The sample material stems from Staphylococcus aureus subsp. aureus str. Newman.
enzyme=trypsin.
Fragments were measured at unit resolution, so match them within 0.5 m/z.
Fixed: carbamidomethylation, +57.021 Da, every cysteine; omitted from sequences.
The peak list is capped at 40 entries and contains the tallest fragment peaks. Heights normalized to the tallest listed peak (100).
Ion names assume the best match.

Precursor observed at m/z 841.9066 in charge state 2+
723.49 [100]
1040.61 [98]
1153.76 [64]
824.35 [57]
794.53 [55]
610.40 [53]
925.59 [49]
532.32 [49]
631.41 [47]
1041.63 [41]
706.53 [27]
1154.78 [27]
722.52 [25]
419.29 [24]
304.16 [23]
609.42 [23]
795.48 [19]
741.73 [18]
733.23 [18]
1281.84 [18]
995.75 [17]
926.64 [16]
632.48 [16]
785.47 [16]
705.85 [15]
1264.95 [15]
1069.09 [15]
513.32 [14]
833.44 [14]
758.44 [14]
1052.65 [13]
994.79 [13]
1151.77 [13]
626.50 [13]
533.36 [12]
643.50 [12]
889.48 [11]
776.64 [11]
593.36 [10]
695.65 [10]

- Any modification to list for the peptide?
  None to report.

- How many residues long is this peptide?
  Length: 14 residues.

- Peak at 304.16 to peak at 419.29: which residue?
  They sit 115.13 apart, and that matches aspartate (D) (residue mass 115.03).

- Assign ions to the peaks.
  * 304.16 = y2
* 419.29 = y3
* 513.32 = b5-NH3
* 532.32 = y4
* 533.36 = y4 M+1
* 626.50 = b6-NH3
* 631.41 = y5
* 632.48 = y5 M+1
* 643.50 = b6
* 758.44 = b7
* 776.64 = y13-H2O++ or y6-H2O
* 785.47 = y13++
* 794.53 = y6
* 795.48 = y6 M+1
* 889.48 = b8
* 925.59 = y7
* 926.64 = y7 M+1
* 1040.61 = y8
* 1041.63 = y8 M+1
* 1052.65 = b9
* 1151.77 = b10
* 1153.76 = y9
* 1154.78 = y9 M+1
* 1281.84 = y10

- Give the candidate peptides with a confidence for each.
  1. ISSNQLDMYVLDER, near certain

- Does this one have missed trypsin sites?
  There are none.

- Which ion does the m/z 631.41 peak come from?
  m/z 631.41: y5, the last 5 residues (VLDER), charge 1+.